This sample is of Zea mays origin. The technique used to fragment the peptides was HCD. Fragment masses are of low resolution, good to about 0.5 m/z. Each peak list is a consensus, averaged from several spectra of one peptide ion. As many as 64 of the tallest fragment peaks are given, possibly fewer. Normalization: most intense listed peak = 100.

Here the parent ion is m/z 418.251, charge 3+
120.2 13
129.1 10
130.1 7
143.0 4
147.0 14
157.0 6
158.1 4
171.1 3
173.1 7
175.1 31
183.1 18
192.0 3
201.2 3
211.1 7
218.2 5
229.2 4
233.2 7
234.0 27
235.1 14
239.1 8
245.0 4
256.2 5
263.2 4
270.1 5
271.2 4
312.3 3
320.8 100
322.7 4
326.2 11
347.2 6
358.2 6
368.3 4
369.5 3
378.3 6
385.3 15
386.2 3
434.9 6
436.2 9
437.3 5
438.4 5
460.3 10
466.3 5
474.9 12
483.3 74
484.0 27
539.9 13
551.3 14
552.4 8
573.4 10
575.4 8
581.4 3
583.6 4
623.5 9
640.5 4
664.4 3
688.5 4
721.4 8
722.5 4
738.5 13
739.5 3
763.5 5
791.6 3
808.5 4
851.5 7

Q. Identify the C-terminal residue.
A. Residue: arginine (R).

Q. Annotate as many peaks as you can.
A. 147.0 is a2, 175.1 is y1 or b2, 320.8 is y5 2+, 378.3 is y6 2+, 385.3 is y3 or b4, 483.3 is y8 2+ or b9 2+, 539.9 is b10 2+ or y9 2+, 583.6 is y10 2+, 623.5 is y5-NH3, 640.5 is y5, 738.5 is y6-NH3, 739.5 is y6-NH3 iso1

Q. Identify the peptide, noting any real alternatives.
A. SSIPLDVRPIR
Confidence in the match: 0.99
Alternatives: n/a

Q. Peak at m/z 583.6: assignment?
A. mz=583.6; ion=y10 2+; description=the last 10 residues (SIPLDVRPIR), charge 2+

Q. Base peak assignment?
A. The peak at m/z 320.8 comes from y5 2+, that is, the last 5 residues (VRPIR), charge 2+.